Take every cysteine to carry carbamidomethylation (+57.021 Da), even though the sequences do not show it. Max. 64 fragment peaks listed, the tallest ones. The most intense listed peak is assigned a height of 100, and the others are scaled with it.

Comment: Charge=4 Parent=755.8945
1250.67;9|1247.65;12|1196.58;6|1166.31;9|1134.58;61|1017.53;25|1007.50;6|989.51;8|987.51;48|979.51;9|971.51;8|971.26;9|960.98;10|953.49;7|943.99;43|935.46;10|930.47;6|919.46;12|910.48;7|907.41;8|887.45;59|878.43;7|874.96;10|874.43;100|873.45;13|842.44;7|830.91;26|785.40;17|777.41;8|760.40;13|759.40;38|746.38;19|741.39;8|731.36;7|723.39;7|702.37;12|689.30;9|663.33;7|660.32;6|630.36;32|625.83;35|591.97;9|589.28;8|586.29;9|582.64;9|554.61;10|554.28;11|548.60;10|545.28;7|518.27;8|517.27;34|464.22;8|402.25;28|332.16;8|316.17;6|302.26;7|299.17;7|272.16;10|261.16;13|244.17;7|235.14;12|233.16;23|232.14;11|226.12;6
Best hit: VRDLFDKAKENSPCIIFIDEIDAVGR (0.90)
Modifications: only the fixed ones; Chemical formula: C133H214N36O42S; Precursor mass error: +1.7 ppm; Bond coverage: 12 of 25; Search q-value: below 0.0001; Protein: FtsH protease (FTSH, D8LBE1); Residues: 347-372; Taxon: Ectocarpus siliculosus; Measured neutral mass: 3019.549 Da; Order taken from the database: V1-D6, K7-S12, P13-C14, A23-V24, G25-R26
Ion assignments: y2 = 232.14, int. LF-CO = 233.16, int. LF = 261.16, y4 = 402.25, y5 = 517.27, b14+++ = 554.28, b15+++ = 591.97, y6 = 630.36, b12++ = 702.37, y7-H2O = 741.39, b6 = 746.38, y7 = 759.40, b14++ = 830.91, y8 = 874.43, b15++ = 887.45, b24+++ = 930.47, b16++ = 943.99, y9 = 987.51, b17++ = 1017.53, y10 = 1134.58

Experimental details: Source organism: Ectocarpus siliculosus. Sample details: strain: Ec32; material: histones from isolated nuclei; extract: acid-extracted histones, SDS-PAGE gel band, protease digest. The peptides come from proteins digested with trypsin. Fragmentation by HCD; spectra measured on Q Exactive HF-X.